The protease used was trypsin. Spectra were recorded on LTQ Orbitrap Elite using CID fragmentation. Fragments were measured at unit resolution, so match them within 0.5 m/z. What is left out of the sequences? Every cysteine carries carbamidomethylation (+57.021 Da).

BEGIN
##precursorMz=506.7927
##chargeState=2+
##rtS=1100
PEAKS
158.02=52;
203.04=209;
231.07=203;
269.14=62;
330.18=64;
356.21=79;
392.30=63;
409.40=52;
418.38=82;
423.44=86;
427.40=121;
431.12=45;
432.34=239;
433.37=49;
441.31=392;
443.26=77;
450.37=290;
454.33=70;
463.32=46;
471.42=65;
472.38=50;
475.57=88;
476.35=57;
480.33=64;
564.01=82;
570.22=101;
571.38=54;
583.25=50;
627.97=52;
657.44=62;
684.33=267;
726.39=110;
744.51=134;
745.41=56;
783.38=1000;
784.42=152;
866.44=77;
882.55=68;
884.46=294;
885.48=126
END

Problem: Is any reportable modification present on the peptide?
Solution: No, none.

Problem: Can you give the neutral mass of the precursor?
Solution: 1011.571 Da, calculated as (m/z − 1.00728) × 2.

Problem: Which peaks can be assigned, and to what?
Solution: 356.21 = y3; 392.30 = y8++; 441.31 = b9++; 443.26 = b5; 570.22 = y5; 657.44 = b7; 726.39 = y7; 744.51 = b8; 745.41 = b8 isotope; 783.38 = y8; 784.42 = y8 isotope; 866.44 = y9-H2O; 884.46 = y9; 885.48 = y9 isotope

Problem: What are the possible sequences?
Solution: KTGGVTISHL
Probability: 0.99

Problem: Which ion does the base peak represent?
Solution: The m/z 783.38 peak is y8, meaning the last 8 residues (GGVTISHL), charge 1+.

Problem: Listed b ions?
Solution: b5, b7, b8 and b9.

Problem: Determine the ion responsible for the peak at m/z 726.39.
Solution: m/z 726.39 corresponds to y7, i.e. the last 7 residues (GVTISHL), charge 1+.